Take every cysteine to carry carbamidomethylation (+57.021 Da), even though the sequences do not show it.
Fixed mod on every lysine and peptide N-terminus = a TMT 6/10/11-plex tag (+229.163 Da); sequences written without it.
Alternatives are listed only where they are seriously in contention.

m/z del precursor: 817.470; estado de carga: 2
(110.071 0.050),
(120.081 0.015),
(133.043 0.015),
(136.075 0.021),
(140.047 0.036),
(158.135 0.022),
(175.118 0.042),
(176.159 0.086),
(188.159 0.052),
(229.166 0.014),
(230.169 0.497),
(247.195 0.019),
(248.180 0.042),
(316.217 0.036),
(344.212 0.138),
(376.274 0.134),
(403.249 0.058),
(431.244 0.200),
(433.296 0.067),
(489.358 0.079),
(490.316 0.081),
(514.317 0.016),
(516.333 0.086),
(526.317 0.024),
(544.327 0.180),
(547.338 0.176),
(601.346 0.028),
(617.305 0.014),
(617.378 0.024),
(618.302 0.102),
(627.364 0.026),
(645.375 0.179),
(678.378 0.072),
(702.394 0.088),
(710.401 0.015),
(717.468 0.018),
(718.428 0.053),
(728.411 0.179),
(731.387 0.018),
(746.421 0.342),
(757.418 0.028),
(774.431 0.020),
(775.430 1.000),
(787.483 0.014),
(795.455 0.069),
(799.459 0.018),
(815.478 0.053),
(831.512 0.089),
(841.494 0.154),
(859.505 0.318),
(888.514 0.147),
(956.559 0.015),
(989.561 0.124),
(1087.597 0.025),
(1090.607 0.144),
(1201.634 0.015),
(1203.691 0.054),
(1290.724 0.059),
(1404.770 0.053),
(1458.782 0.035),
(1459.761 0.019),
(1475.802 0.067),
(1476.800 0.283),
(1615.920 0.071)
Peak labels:
- y1, 376.274
- y2, 433.296
- y3, 490.316
- y4, 547.338
- y5, 678.378
- y6, 775.430
- y7, 888.514
- y8, 989.561
- y9, 1090.607
- y10, 1203.691
- y11, 1290.724
- b1, 344.212
- b2, 431.244
- b3, 544.327
- b4, 645.375
- b5, 746.421
- b6, 859.505
- b7, 956.559
- b8, 1087.597
- b10, 1201.634
- b3-H2O, 526.317
- b4-H2O, 627.364
- b5-H2O, 728.411
- b6-H2O, 841.494
- a1, 316.217
- a2, 403.249
- a3, 516.333
- a4, 617.378
- a5, 718.428
- a6, 831.512
- tag ion, 230.169
Best match: NSLTTLPMGGGK [confident, 99%]
Elemental formula: C65[13C]8H126N16[15N]2O21S
Theoretical neutral mass: 1632.9275 Da
Share of listed intensity explained: 76%
Cleavages seen: 11 of 11
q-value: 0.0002
Neutral mass: 1632.925 Da

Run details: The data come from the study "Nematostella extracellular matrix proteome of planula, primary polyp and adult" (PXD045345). This one is from Nematostella vectensis. Experimental condition: material: decellularized mesoglea (extracellular matrix). Protein cleavage by trypsin. The peptides were measured on Q Exactive.